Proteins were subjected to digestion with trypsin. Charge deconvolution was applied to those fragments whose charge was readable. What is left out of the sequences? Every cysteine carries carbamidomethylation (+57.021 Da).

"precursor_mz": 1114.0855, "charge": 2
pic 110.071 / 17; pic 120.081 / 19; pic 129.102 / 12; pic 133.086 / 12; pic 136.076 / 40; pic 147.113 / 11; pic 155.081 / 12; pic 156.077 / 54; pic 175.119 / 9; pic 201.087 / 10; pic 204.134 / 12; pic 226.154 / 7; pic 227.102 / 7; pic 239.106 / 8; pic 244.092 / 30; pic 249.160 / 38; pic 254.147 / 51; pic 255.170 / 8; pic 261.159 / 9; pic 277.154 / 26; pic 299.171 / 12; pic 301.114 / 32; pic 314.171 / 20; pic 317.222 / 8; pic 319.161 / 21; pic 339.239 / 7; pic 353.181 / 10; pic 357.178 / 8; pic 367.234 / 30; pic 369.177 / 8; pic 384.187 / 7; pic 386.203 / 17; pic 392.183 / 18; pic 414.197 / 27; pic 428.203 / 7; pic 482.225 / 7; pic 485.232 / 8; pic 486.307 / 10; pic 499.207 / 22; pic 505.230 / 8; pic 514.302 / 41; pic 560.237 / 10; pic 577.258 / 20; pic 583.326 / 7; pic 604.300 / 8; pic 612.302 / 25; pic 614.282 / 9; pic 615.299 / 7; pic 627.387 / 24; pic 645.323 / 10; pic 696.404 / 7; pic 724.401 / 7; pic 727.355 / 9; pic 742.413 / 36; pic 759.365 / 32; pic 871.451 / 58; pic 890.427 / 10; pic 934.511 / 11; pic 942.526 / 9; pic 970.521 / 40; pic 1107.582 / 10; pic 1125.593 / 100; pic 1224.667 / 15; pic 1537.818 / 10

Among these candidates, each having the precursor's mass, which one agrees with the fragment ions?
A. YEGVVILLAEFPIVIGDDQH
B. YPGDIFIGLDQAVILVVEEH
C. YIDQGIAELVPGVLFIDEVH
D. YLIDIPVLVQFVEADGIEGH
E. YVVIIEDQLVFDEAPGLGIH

Result: C, YIDQGIAELVPGVLFIDEVH. Matches among the b and y ions: 1 for A, 2 for B, 12 for C, 2 for D and 1 for E.

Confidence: 99%
Peak identities: 110.07: immonium H | 120.08: immonium F | 136.08: immonium Y | 156.08: y1 | 249.16: a2 | 277.15: b2 | 299.17: internal QGI | 301.11: internal DQG | 314.17: internal IAE | 357.18: internal IDQ | 367.23: internal LVPG | 384.19: y3 | 392.18: b3 | 414.20: internal IDQG | 499.21: y4 | 505.23: internal FIDE | 514.30: internal PGVLF | 560.24: b5-NH3 | 577.26: b5 | 612.30: y5 | 627.39: internal PGVLFI | 759.37: y6 | 890.43: b8 | 1107.58: y10-H2O | 1125.59: y10 | 1224.67: y11 | 1537.82: y14